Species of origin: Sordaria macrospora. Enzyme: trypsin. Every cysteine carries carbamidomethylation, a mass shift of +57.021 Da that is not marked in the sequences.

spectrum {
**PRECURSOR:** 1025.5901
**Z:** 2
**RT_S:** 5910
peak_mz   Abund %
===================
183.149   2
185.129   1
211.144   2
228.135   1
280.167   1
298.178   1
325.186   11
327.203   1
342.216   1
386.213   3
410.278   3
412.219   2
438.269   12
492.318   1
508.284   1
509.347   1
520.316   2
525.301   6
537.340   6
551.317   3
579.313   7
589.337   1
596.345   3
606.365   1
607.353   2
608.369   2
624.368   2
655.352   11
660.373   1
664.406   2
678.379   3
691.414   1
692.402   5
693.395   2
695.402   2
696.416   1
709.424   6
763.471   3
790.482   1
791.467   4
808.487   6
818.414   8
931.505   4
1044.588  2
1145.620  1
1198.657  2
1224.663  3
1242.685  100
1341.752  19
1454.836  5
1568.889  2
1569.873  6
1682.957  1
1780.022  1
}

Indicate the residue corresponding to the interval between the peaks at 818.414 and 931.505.
Observed 113.091, residue mass 113.084, matched to leucine or isoleucine (L/I).

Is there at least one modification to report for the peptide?
No reportable modification.

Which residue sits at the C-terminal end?
Arginine (R)

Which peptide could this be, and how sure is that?
ALSPLNLVPTLIYPTAPNR, 99%

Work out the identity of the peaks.
386.213: y3, 655.352: y6, 818.414: y7, 931.505: y8, 1044.588: y9, 1145.620: y10, 1242.685: y11, 1341.752: y12, 1454.836: y13, 1568.889: y14, 185.129: b2, 596.345: b6, 709.424: b7, 808.487: b8, 1224.663: y11-H2O, 579.313: b6-NH3, 691.414: b7-H2O, 692.402: b7-NH3, 790.482: b8-H2O, 791.467: b8-NH3, 183.149: PL-CO internal, 211.144: PL internal, 228.135: LN internal, 280.167: LSP-H2O internal, 298.178: LSP internal, 325.186: PLN internal, 327.203: NLV internal, 412.219: SPLN internal, 438.269: PLNL internal, 537.340: PLNLV internal

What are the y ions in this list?
y3, y6, y7, y8, y9, y10, y11, y12, y13 and y14.

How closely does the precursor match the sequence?
Error in ppm: +1.7 (calculated m/z 1025.5884).